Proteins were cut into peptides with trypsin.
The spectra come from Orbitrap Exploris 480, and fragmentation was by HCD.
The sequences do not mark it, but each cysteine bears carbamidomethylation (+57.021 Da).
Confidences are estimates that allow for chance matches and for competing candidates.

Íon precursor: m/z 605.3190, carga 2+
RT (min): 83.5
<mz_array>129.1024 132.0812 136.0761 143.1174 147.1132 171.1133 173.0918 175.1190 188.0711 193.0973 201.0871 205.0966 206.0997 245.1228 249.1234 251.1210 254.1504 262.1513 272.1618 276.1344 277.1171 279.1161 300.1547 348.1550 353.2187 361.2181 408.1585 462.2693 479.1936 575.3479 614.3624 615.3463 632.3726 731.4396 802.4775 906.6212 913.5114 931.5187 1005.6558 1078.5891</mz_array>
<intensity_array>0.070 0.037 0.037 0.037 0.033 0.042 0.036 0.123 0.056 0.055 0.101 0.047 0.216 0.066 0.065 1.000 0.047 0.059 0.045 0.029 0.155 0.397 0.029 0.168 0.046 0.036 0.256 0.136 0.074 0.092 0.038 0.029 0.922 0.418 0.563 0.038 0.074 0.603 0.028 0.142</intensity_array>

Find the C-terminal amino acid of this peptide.
R, that is, arginine.

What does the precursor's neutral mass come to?
M = (m/z − 1.00728) × 2 = 1208.623 Da.

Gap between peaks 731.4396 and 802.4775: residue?
Observed 71.0379, residue mass 71.0371, matched to alanine (A).

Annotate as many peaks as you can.
int(AV-CO) at 143.1174 | int(AV) at 171.1133 | int(EA-CO) at 173.0918 | y1 at 175.1190 | int(EA) at 201.0871 | y2-NH3 at 245.1228 | int(FE-CO) at 249.1234 | a2 at 251.1210 | int(GLT-H2O) at 254.1504 | y2 at 262.1513 | int(GLT) at 272.1618 | int(FE) at 277.1171 | b2 at 279.1161 | int(EAV) at 300.1547 | int(FEA) at 348.1550 | y3 at 361.2181 | b3 at 408.1585 | y4 at 462.2693 | b4 at 479.1936 | y5 at 575.3479 | y6-H2O at 614.3624 | y6-NH3 at 615.3463 | y6 at 632.3726 | y7 at 731.4396 | y8 at 802.4775 | y9-H2O at 913.5114 | y9 at 931.5187 | y10 at 1078.5891

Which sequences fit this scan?
MFEAVGLTVSR [very high, 99%]